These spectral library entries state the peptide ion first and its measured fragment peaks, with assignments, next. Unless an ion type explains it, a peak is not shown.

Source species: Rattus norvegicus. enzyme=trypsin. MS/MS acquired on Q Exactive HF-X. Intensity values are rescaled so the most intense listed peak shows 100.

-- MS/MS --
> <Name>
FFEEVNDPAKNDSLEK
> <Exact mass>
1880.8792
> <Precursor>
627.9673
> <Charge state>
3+
[214.120:5] internal VN
[241.080:7] internal EE-18
[258.140:17] y2-18
[259.090:25] internal EE
[267.150:100] a2
[276.150:15] y2
[277.120:13] internal FE
[295.140:18] b2
[297.190:6] internal PAK
[340.150:5] internal EEV-18
[358.160:5] internal EEV
[389.240:5] y3
[406.160:13] internal FEE
[476.270:7] y4
[501.270:29] y9(2+)
[526.260:8] internal PAKND
[591.290:5] y5
[615.800:12] y11(2+)
[665.340:11] y12(2+)
[705.340:14] y6
[720.850:6] y13-18(2+)
[729.860:17] y13(2+)
[785.370:10] y14-18(2+)
[794.380:32] y14(2+)
[833.440:8] y7
[867.910:7] y15(2+)
[868.410:8] b15(2+)
[904.460:6] y8
[984.500:5] y9-17
[1001.520:44] y9
[1116.550:7] y10
[1230.590:11] y11
Est. probability: 99%

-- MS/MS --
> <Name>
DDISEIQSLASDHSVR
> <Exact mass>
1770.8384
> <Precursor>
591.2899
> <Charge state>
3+
[203.070:25] a2
[216.100:15] internal QS
[217.080:57] internal SE
[229.120:18] internal DI
[231.060:42] b2
[242.150:26] internal IQ
[254.150:16] internal SLA-18
[272.160:9] internal SLA
[311.170:11] internal IQS-18
[316.150:11] a3
[329.180:13] internal IQS
[344.140:17] b3
[361.220:15] y3
[386.190:13] y7(2+)
[486.250:8] y9(2+)
[498.280:55] y4
[541.270:28] y10-18(2+)
[541.770:41] y10-17(2+)
[550.280:16] y10(2+)
[606.820:13] y11(2+)
[613.310:20] y5
[700.330:56] y6
[714.860:27] y13(2+)
[771.370:89] y7
[884.460:39] y8
[971.490:100] y9
[1082.520:14] y10-17
[1099.540:32] y10
Est. probability: 99%

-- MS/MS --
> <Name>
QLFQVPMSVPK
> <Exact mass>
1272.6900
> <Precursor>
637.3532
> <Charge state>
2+
[224.140:19] b2-18
[225.120:6] b2-17
[229.100:11] internal PM
[242.150:20] b2
[244.170:100] y2
[329.680:5] y6(2+)
[343.230:7] y3
[371.210:6] b3-18
[372.190:21] b3-17
[389.220:29] b3
[415.200:29] internal VPMS
[430.270:9] y4
[499.270:19] b4-18
[500.250:13] b4-17
[517.280:4] b4
[561.310:3] y5
[598.340:24] b5-18
[599.330:12] b5-17
[616.350:4] b5
[628.350:11] precursor-18(2+)
[640.350:3] y6-18
[658.360:80] y6
[757.430:19] y7
[868.460:8] y8-17
[885.490:9] y8
[913.460:10] b8-18
[1012.540:5] b9-18
[1032.560:17] y9
Est. probability: 99%

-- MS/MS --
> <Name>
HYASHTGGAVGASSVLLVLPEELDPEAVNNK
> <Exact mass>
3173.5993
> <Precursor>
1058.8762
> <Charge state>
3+
[261.160:4] y2
[298.140:7] internal PEA
[301.130:9] b2
[375.200:18] y3
[441.700:6] b9(2+)
[469.230:8] internal LPEE
[474.270:10] y4
[491.230:10] b10(2+)
[511.250:4] internal PEAVN
[519.740:12] b11(2+)
[545.300:15] y5
[555.260:22] b12(2+)
[584.260:27] internal PEELD
[589.770:10] b13-18(2+)
[598.780:20] b13(2+)
[633.290:67] b14-18(2+)
[642.290:28] b14(2+)
[668.820:7] y12-18(2+)
[669.310:5] y12-17(2+)
[677.830:25] y12(2+)
[682.820:98] b15-18(2+)
[691.830:47] b15(2+)
[734.370:14] y13(2+)
[739.360:11] b16-18(2+)
[748.370:100] b16(2+)
[753.390:4] y7-18
[754.370:12] y7-17
[771.400:95] y7
[795.910:7] b17-18(2+)
[804.910:61] b17(2+)
[845.440:5] b18-18(2+)
[854.450:27] b18(2+)
[882.380:12] b9
[886.430:13] y8
[910.980:5] b19(2+)
[981.460:16] b10
[999.510:8] y9
[1109.510:7] b12
[1128.550:8] y10
[1265.580:5] b14-18
[1337.630:10] y12-17
[1354.650:89] y12
[1382.640:6] b15
[1467.730:21] y13
[1495.740:6] b16
[1566.800:9] y14
[1608.810:5] b17
[1679.870:5] y15
[1707.890:8] b18
[1820.970:8] b19
Est. probability: 99%

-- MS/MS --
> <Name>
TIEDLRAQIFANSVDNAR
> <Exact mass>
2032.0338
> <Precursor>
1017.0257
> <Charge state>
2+
[215.140:5] b2
[246.160:3] y2
[343.170:4] y3-17
[360.200:51] y3
[459.210:3] b4
[475.230:4] y4
[722.870:2] y13-17(2+)
[728.390:4] b6
[731.380:4] y13(2+)
[775.370:3] y7
[779.420:2] y14-17(2+)
[787.920:100] y14(2+)
[799.430:2] b7
[845.440:14] y15(2+)
[846.420:6] y8
[910.460:3] b8-17
[927.480:3] b8
[993.480:10] y9
[1008.020:10] precursor-18(2+)
[1008.520:18] precursor-17(2+)
[1012.580:3] a9
[1040.560:4] b9
[1106.560:6] y10
[1234.610:5] y11
[1258.660:3] b11
[1305.650:15] y12
[1372.740:3] b12
[1444.730:2] y13-17
[1459.740:3] b13
[1673.850:22] b15
Est. probability: 99%